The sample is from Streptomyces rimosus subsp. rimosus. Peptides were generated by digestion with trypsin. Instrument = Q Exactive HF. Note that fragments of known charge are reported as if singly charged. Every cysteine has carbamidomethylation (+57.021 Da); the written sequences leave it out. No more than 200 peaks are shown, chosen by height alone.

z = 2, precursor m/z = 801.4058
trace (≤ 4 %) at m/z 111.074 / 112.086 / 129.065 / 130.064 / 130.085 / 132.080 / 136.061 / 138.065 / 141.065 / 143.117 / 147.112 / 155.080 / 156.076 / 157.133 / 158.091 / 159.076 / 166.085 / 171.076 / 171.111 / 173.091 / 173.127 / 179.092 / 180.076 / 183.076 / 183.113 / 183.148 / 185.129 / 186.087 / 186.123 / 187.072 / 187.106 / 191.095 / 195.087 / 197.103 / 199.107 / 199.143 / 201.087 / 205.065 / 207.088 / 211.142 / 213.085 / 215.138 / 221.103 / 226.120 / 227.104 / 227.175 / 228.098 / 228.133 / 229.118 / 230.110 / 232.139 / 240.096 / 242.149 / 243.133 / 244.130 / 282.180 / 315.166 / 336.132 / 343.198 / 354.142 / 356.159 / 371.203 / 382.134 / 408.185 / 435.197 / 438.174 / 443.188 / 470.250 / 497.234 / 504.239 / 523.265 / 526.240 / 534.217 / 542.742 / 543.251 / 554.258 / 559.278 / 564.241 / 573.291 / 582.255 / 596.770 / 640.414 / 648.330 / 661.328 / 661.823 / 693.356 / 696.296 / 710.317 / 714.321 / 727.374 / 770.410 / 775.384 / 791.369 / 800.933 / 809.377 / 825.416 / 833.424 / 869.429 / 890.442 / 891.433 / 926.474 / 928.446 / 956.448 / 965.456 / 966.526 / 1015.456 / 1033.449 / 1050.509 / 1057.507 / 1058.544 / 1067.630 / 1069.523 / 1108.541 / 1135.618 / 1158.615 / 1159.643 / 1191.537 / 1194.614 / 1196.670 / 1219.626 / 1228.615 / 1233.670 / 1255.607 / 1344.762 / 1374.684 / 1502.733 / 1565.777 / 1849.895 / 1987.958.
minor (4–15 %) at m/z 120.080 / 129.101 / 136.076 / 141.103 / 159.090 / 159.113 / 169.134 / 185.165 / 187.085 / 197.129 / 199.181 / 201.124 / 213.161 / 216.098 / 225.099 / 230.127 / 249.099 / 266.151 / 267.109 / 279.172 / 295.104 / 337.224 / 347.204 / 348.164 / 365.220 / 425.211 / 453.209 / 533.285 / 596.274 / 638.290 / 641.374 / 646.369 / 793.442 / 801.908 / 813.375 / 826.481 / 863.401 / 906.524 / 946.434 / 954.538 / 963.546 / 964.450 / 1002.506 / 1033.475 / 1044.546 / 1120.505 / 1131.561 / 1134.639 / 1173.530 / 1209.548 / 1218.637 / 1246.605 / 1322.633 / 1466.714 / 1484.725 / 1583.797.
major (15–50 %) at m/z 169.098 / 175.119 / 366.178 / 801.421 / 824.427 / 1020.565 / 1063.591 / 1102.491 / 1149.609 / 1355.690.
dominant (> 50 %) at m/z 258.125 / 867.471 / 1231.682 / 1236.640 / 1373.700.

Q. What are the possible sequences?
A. VEHSEGGLFLWATR
Match probability: 99%
Runners-up: nothing close

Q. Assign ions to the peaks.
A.
mz,ion
112.086,immonium R-NH3
120.080,immonium F
158.091,y(1)-NH3
159.090,immonium W
175.119,y(1)
201.124,a(2)
228.133,int GGL
229.118,b(2)
336.132,int EHS-H2O
347.204,y(3)
348.164,b(3)-H2O
354.142,int EHS
366.178,b(3)
435.197,b(4)-H2O
453.209,b(4)
533.285,y(4)
554.258,a(5)
564.241,b(5)-H2O
582.255,b(5)
646.369,y(5)
696.296,b(7)
791.369,b(8)-H2O
793.442,y(6)
809.377,b(8)
906.524,y(7)
956.448,b(9)
963.546,y(8)
1020.565,y(9)
1149.609,y(10)
1218.637,y(11)-H2O
1236.640,y(11)
1255.607,b(11)
1355.690,y(12)-H2O
1373.700,y(12)
1484.725,y(13)-H2O
1502.733,y(13)

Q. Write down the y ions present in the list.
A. y1, y3, y4, y5, y6, y7, y8, y9, y10, y11, y12 and y13.

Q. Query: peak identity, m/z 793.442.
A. The annotation at m/z 793.442 is y(6), which stands for the last 6 residues (FLWATR), charge 1+.

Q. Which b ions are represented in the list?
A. b2, b3, b4, b5, b7, b8, b9 and b11.

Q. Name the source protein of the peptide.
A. LL-diaminopimelate aminotransferase (dapL1, A0ABY3YSN7), residues 295 to 308.